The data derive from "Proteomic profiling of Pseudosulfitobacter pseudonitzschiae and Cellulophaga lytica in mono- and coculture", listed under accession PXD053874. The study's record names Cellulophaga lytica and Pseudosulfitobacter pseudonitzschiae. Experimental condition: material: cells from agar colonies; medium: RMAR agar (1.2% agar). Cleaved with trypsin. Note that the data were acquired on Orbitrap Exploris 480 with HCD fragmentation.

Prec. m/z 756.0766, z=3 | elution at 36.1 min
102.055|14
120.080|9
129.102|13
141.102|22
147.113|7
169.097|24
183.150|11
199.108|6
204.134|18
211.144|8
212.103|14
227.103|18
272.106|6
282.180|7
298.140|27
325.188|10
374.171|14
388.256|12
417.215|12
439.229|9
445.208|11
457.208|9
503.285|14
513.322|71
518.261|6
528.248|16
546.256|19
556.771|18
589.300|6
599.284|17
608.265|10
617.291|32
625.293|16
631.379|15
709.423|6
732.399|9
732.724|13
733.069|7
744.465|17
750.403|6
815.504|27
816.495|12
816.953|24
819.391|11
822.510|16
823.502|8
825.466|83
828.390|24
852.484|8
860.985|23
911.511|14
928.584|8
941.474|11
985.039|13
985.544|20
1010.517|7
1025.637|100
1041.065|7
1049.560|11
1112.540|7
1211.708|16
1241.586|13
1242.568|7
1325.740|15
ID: APEFTAPNLNGEPLALKDALGK (strong)
PTMs: none | Precursor error: +3.3 ppm | Matched intensity: 86% | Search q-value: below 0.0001 | Source protein: Alkyl hydroperoxide reductase/ Thiol specific antioxidant/ Mal allergen (Celly_2819, F0RBI6) | Position in protein: 238-259 | Species: Cellulophaga lytica | Order taken from the database: P7-N8, A19-L20
Ions assigned:
102.055|14 immonium E
120.080|9 immonium F
129.102|13 y1-H2O
141.102|22 a2
147.113|7 y1
169.097|24 b2
183.150|11 int. PL-CO
199.108|6 int. PE-CO
204.134|18 y2
211.144|8 int. PL
212.103|14 int. PN
227.103|18 int. PE
272.106|6 unassigned
282.180|7 int. PLA
298.140|27 b3
325.188|10 int. PNL
374.171|14 int. PEF
388.256|12 y4
417.215|12 a4
439.229|9 int. PNLN
445.208|11 b4
457.208|9 unassigned
503.285|14 y5
513.322|71 y10(2+)
518.261|6 a5
528.248|16 b5-H2O
546.256|19 b5
556.771|18 unassigned
589.300|6 a6
599.284|17 b6-H2O
608.265|10 unassigned
617.291|32 b6
625.293|16 int. PNLNGE
631.379|15 y6
709.423|6 unassigned
732.399|9 y21(3+)
732.724|13 unassigned
733.069|7 unassigned
744.465|17 y7
750.403|6 parent-NH3(3+)
815.504|27 y8
816.495|12 unassigned
816.953|24 y16-NH3(2+)
819.391|11 unassigned
822.510|16 unassigned
823.502|8 unassigned
825.466|83 y16(2+)
828.390|24 b8
852.484|8 unassigned
860.985|23 y17(2+)
911.511|14 y18(2+)
928.584|8 y9
941.474|11 b9
985.039|13 y19(2+)
985.544|20 y19(2+) isotope
1010.517|7 unassigned
1025.637|100 y10
1041.065|7 unassigned
1049.560|11 y20(2+)
1112.540|7 b11
1211.708|16 y12
1241.586|13 b12
1242.568|7 unassigned
1325.740|15 y13